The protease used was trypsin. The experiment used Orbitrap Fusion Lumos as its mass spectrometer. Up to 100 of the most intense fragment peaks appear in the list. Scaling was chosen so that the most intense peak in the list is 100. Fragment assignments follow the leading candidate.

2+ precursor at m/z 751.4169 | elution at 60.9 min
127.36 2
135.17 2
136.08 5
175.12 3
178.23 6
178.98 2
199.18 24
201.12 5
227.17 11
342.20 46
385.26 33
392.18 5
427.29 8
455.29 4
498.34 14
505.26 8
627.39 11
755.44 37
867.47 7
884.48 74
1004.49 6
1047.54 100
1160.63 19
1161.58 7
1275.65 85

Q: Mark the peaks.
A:
ion	m/z
y1 +R	175.12
y3 +PI	385.26
y4 +L	498.34
y6 +QE	755.44
y7 +E	884.48
y8 +Y	1047.54
y9 +L	1160.63
y10 +D	1275.65
b2 +LL	227.17
b3 +D	342.20
b4 +L	455.29
b8	1004.49
a2	199.18
a4	427.29
int(DLY)	392.18
int(LDLY)	505.26
imm(Y)	136.08

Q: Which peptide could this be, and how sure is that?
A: {"LLDLYEQELPIR": "99%"}

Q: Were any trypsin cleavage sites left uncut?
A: No site was missed.